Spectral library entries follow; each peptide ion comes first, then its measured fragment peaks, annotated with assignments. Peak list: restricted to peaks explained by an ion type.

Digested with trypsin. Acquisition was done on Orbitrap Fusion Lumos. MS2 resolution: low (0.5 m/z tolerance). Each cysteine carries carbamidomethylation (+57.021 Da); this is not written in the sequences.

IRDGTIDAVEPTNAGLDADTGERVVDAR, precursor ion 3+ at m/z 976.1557
246.24 (19.68) (y2);
385.32 (1.76) (b3);
502.02 (10.38) (y9^2);
594.92 (6.22) (y11^2);
771.51 (11.62) (b7);
842.53 (1.27) (b8);
929.24 (7.92) (y18^2);
941.61 (2.19) (b9);
970.15 (7.95) (p-H2O^3);
1002.63 (1.26) (y9);
1070.62 (9.51) (b10);
1078.89 (12.52) (y21^2);
1136.30 (2.33) (y22^2);
1188.70 (1.11) (y11);
1271.97 (3.59) (y25^2);
1329.50 (3.50) (y26^2);
1341.52 (100.00) (b26^2);
1377.05 (2.30) (b27^2);
1382.79 (1.07) (b13);
1738.92 (11.43) (b17);
1925.00 (10.89) (b19)
Chance of being right: 99%

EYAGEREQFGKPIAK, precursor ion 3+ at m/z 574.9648
265.22 (14.12) (a2);
275.22 (3.70) (b2-H2O);
293.22 (3.44) (b2);
346.27 (4.06) (b3-H2O);
428.39 (12.59) (y4);
477.89 (15.39) (y13^3);
539.38 (3.96) (y5-NH3);
569.37 (84.38) (p-H2O^3);
587.53 (9.25) (y10^2);
613.45 (10.08) (y6);
652.11 (11.58) (y11^2);
671.65 (12.83) (y12-H2O^2);
680.64 (61.38) (y12^2);
716.17 (100.00) (y13^2);
760.55 (9.38) (y7);
797.71 (14.72) (y14^2);
888.57 (4.16) (y8);
945.42 (12.42) (b8-H2O);
1149.56 (6.07) (b10-H2O)
Chance of being right: 99%

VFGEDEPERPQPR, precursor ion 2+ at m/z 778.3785
219.15 (6.14) (a2);
440.31 (31.27) (y7^2);
495.95 (9.51) (y8-H2O^2);
497.29 (17.14) (y4);
504.94 (100.00) (y8^2);
562.49 (21.57) (y9^2);
653.46 (14.92) (y5);
655.43 (10.95) (y11^2);
769.70 (24.84) (p-H2O^2);
862.44 (29.30) (y7-NH3);
879.59 (6.85) (y7);
903.45 (8.89) (b8);
1059.53 (12.79) (b9);
1106.56 (10.87) (y9-NH3);
1139.62 (9.12) (b10-NH3);
1267.70 (10.22) (b11-NH3);
1284.67 (11.22) (b11);
1292.64 (22.79) (y11-NH3);
1439.66 (8.19) (y12-NH3)
Chance of being right: 99%